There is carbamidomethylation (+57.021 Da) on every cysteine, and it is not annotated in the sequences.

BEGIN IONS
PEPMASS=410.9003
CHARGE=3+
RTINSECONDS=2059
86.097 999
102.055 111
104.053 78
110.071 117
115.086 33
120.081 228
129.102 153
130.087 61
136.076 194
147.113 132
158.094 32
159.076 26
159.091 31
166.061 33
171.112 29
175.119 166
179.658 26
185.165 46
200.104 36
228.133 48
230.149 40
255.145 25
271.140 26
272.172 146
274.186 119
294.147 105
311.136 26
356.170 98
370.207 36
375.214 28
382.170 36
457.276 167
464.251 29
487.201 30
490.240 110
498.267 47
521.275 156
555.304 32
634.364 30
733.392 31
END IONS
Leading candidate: VQAAGAVIGAVM[Oxidation]K
Estimated confidence: 99%
Modified residues: oxidation on M12
Elemental formula: C53H95N15O16S
Matched intensity: 56%
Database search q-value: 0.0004
Residues the ladder does not order: V1-Q2, G5-A6, A10-V11
Fragment assignments: 147.113 = y(1) | 294.147 = y(2) | 464.251 = y(4) | 521.275 = y(5) | 634.364 = y(6) | 228.133 = b(2) | 370.207 = b(4) | 498.267 = b(6) | 129.102 = y(1)-H2O | 130.087 = y(1)-NH3 | 230.149 = y(2)-CH4SO | 457.276 = y(5)-CH4SO | 171.112 = internal AV | 200.104 = internal QA | 271.140 = internal QAA | 86.097 = L/I immonium | 104.053 = M immonium

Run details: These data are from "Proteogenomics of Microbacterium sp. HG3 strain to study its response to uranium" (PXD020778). The material is from Microbacterium sp. Experimental condition: strain: HG3. For digestion, trypsin was used. The peptides were measured on Q Exactive HF.